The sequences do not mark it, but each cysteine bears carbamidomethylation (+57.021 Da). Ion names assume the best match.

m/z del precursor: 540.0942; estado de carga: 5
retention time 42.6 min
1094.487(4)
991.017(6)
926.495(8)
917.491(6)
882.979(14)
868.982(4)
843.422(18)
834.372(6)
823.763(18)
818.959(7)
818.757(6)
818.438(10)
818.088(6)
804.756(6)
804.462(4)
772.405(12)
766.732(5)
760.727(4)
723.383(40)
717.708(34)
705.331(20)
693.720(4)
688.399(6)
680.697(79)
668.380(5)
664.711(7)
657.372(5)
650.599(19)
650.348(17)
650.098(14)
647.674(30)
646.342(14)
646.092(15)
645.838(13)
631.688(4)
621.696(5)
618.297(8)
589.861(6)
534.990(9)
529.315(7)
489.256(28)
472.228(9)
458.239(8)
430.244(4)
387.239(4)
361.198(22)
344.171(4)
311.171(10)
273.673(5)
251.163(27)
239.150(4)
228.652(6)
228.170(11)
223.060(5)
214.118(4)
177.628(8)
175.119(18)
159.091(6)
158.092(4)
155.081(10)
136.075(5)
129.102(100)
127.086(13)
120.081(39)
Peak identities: 120.081 (immonium F) | 127.086 (internal-GP-CO) | 136.075 (immonium Y) | 155.081 (internal-GP) | 158.092 (y1-NH3) | 159.091 (immonium W) | 175.119 (y1) | 228.170 (b2) | 344.171 (y2-NH3) | 361.198 (y2) | 430.244 (internal-KGPF) | 472.228 (y3-NH3) | 489.256 (y3) | 529.315 (b5) | 534.990 (b14^3) | 618.297 (y4) | 621.696 (b16^3) | 647.674 (y15^3) | 657.372 (b6) | 664.711 (b17^3) | 680.697 (y16^3) | 693.720 (b18^3) | 705.331 (y5) | 723.383 (y17^3) | 772.405 (y18^3) | 804.756 (y19^3) | 823.763 (y20^3) | 834.372 (y6) | 843.422 (y13^2) | 1094.487 (y8)
What it could be:
* VKGPFQVVRPPLRQPYESEQWR - 0.99
Mods: none; Calculated monoisotopic mass: 2695.4347 Da; Matched intensity: 53%; Bonds covered: 14 of 21; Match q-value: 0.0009; Precursor neutral mass: 2695.435 Da

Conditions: Recorded for this sample: organism: Brassica napus; material: rapeseed protein isolate; extract: alkaline extraction, acid precipitation, soluble at pH 7.2, ultrafiltration 3 kDa. Digest: trypsin. Peptides were fragmented with HCD and the spectra were recorded on Orbitrap Exploris 480.